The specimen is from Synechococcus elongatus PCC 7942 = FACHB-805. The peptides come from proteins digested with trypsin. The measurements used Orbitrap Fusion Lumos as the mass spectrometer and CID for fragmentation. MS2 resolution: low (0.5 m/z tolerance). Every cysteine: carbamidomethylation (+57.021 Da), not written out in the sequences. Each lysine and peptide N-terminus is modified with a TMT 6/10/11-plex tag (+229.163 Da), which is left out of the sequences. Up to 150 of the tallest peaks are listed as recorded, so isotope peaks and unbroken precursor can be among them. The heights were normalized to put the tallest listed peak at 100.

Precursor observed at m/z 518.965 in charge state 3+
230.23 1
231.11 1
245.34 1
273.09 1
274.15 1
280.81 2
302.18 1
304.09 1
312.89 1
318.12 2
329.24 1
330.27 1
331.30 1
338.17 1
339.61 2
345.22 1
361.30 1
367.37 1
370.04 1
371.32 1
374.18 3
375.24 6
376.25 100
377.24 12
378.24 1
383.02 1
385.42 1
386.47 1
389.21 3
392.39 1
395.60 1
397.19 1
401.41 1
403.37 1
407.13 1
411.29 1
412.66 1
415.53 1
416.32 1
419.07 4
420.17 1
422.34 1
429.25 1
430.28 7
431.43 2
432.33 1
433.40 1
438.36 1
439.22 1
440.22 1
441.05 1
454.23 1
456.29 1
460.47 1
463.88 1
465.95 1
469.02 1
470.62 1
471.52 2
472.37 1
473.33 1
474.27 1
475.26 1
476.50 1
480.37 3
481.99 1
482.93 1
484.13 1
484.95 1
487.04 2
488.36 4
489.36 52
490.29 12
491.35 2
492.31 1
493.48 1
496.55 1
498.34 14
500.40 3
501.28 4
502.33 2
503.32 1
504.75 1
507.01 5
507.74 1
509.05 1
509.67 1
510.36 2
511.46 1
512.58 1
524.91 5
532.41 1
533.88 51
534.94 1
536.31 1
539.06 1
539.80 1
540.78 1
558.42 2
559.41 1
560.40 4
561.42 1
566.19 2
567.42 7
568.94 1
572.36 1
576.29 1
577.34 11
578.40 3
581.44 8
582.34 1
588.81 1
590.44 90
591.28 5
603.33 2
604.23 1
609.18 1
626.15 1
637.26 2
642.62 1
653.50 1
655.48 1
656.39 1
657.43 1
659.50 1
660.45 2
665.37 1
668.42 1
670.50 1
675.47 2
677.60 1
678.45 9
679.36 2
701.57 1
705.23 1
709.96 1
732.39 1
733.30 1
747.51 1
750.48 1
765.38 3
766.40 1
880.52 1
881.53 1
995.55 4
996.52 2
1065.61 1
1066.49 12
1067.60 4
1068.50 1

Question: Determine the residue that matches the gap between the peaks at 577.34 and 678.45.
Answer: It works out to 101.11, which fits threonine (T) (residue mass 101.05).

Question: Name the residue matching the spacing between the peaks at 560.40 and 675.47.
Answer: The gap is 115.07, which matches aspartate (D), residue mass 115.03.

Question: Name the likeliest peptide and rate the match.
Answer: TVFTSDDALK (very strong, 99%)

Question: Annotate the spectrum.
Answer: 376.25 [y1], 590.44 [b9 2+], 489.36 [y2], 533.88 [b8 2+], 498.34 [b7 2+], 377.24 [y1 iso1], 490.29 [y2 iso1], 1066.49 [b8], 577.34 [b3], 678.45 [b4], 581.44 [b9-H2O 2+], 430.28 [b2], 524.91 [b8-H2O 2+], 1067.60 [b8 iso1], 560.40 [y3], 995.55 [b7], 374.18 [b5-H2O 2+], 765.38 [b5], 578.40 [b3 iso1], 679.36 [b4 iso1], 675.47 [y4], 996.52 [b7 iso1], 431.43 [b2 iso1], 561.42 [y3 iso1], 766.40 [b5 iso1]

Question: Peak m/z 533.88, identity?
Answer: It is b8 2+ at m/z 533.88: the first 8 residues (TVFTSDDA), charge 2+.